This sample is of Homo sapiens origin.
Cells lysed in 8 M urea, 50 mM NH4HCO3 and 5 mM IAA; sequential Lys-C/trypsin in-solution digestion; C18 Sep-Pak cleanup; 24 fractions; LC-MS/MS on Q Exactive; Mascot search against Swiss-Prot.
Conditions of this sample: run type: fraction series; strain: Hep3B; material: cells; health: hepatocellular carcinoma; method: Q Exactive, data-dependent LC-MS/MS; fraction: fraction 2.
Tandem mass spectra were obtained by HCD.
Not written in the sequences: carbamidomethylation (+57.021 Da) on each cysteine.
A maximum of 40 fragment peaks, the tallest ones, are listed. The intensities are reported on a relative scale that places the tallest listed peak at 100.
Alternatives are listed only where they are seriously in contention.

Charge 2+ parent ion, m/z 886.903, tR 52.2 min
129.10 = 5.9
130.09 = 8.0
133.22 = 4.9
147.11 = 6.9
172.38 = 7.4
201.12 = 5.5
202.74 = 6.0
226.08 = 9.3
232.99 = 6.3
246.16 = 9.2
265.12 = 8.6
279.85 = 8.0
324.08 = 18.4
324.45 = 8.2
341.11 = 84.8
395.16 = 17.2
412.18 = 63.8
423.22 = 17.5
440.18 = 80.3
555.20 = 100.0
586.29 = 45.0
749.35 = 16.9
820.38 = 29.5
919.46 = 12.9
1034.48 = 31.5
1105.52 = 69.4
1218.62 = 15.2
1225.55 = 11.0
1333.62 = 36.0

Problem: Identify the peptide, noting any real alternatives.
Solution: (-17.03)-QNDVDIADVAYYFEK
Reliability: 0.99

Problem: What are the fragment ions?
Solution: {"y1-H2O": 129.10, "y1-NH3": 130.09, "y1": 147.11, "b2": 226.08, "b3-NH3": 324.08, "b3": 341.11, "a4": 412.18, "y3": 423.22, "b4": 440.18, "b5": 555.20, "y4": 586.29, "y5": 749.35, "y6": 820.38, "y7": 919.46, "y8": 1034.48, "y9": 1105.52, "y10": 1218.62, "y11": 1333.62}

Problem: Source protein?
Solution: Epithelial cell adhesion molecule (EPCAM, P16422), residues 204 to 218.